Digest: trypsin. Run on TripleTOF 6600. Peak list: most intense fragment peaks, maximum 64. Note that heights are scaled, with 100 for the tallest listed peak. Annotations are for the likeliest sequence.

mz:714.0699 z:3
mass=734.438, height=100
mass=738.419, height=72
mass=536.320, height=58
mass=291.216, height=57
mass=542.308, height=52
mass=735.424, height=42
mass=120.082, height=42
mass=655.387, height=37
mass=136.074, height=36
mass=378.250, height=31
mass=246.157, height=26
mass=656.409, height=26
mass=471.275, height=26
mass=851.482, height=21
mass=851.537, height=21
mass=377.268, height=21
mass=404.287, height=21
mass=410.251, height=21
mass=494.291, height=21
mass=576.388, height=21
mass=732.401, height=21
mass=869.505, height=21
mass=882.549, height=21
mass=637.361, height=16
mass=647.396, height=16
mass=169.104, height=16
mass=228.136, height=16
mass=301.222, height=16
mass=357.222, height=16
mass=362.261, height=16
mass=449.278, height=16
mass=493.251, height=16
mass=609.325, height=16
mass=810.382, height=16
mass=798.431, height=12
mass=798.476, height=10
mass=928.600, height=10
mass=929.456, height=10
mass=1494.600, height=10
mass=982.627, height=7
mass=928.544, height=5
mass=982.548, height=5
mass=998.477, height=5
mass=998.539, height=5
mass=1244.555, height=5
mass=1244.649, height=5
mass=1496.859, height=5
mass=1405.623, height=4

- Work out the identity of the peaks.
  m/z 291.216: y1
m/z 378.250: y2
m/z 449.278: y3
m/z 536.320: y4
m/z 637.361: y5
m/z 246.157: b1
m/z 471.275: b3
m/z 542.308: b4
m/z 655.387: b5
m/z 869.505: b7
m/z 738.419: b6-H2O
m/z 228.136: internal LN
m/z 120.082: imm F
m/z 136.074: imm Y

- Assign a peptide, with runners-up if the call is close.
  1. (+144.10)-TPQALTILNYFPTSASK(+144.10)	0.99

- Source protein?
  L-ascorbate oxidase (COLO4_18359, A0A1R3J9E8), residues 252 to 268.

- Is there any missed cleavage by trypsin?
  Zero missed sites.